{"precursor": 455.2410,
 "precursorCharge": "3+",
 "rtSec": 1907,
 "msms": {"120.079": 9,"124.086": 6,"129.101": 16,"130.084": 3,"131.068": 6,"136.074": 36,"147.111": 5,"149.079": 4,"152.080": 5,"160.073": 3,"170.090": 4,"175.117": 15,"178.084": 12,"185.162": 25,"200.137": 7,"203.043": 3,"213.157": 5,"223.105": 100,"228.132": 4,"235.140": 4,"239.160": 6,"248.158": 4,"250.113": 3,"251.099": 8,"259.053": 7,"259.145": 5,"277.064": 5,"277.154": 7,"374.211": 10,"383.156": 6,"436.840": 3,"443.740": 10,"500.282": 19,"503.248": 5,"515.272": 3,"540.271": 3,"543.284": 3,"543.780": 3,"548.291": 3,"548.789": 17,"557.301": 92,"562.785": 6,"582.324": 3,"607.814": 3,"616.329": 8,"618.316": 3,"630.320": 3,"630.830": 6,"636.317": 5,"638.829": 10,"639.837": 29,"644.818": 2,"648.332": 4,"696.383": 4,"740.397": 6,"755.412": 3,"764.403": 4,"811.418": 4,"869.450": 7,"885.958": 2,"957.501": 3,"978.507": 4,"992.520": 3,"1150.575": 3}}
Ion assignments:
y1 +R: 175.12
y3 +AQ: 374.21
y4 +E: 503.25
y5 +L: 616.33
y7 2+ +NR: 443.74
y8 2+ +L: 500.28
y9 2+ +N: 557.30
y10 2+ +Y: 638.83
b2 +SY: 251.10
y6-NH3: 755.41
y7-NH3: 869.45
y9-H2O 2+: 548.29
y9-NH3 2+: 548.79
y10-NH3 2+: 630.32
a2: 223.11
int. NL-CO: 200.14
int. NL: 228.13
imm. Y: 136.07
Proposed peptides:
- SYNLNRLEAQR [99%]
Calculated monoisotopic mass: 1362.7004 Da
Share of listed intensity explained: 58%
Cleavages seen: 8 of 10
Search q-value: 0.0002
Precursor neutral mass: 1362.701 Da

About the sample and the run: Sample from Arabidopsis thaliana. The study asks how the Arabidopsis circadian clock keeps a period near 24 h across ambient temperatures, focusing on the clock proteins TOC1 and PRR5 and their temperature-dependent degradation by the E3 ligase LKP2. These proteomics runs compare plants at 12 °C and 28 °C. Enzyme used for proteolysis: trypsin. MS/MS on Orbitrap Exploris 480, fragmentation by HCD.